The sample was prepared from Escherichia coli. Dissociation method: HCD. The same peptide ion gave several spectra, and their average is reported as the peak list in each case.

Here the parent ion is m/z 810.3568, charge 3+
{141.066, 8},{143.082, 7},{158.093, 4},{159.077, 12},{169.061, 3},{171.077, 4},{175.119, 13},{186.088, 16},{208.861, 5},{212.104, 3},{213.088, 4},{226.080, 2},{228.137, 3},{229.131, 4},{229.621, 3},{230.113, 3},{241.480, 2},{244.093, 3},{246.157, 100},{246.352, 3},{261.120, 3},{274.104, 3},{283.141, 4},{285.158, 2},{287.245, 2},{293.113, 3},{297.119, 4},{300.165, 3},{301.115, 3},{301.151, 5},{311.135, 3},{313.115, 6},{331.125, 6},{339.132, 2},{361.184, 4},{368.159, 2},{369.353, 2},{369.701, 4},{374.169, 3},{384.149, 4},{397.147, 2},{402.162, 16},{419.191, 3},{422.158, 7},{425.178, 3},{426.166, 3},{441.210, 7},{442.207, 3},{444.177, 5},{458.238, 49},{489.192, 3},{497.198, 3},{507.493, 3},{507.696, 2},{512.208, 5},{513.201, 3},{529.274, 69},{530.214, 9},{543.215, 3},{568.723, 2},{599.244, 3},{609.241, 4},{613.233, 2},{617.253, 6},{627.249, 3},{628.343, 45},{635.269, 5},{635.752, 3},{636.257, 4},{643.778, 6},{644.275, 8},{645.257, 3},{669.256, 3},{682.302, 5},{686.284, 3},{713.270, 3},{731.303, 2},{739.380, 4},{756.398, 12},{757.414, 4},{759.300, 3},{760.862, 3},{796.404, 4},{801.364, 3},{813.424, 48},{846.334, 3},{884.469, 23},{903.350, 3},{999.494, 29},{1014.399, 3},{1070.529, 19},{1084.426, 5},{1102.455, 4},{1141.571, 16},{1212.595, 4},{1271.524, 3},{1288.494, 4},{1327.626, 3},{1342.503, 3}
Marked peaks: internal AA at 143.082, y1-NH3 at 158.093, a2 at 159.077, b2-H2O at 169.061, y1 at 175.119, internal GQ at 186.088, internal PD at 213.088, internal QV at 228.137, y2-NH3 at 229.131, y4^2 at 229.621, internal DAG at 244.093, y2 at 246.157, b3 at 274.104, internal GQV at 285.158, internal N[Deamidated]GQ at 301.115, b4-H2O at 313.115, b4 at 331.125, y3 at 361.184, y7-H2O^2 at 369.701, a5 at 374.169, b5-H2O at 384.149, b5 at 402.162, y4-NH3 at 441.210, y4-NH3 isotope at 442.207, y4 at 458.238, b6-H2O at 512.208, b6-NH3 at 513.201, y5 at 529.274, b6 at 530.214, b7-H2O at 599.244, b7 at 617.253, y6 at 628.343, b8 at 731.303, y7-NH3 at 739.380, y7 at 756.398, y7 isotope at 757.414, y8-NH3 at 796.404, y8 at 813.424, b9 at 846.334, y9 at 884.469, b10 at 903.350, y10 at 999.494, b11-NH3 at 1014.399, y11 at 1070.529, b12-H2O at 1084.426, b12 at 1102.455, y12 at 1141.571, y13 at 1212.595, b14 at 1288.494, y14 at 1327.626, b15-NH3 at 1342.503
Candidate: ADSGAQSNN[Deamidated]GQAN[Deamidated]AAADAGQVAPDAR (98%)
PTMs: deamidation on N9 and deamidation on N13; Formula: C94H149N33O43; Calculated mass: 2428.0487 Da; Intensity explained: 79%; Stretches of unproven order: A1-S3, Q11-A12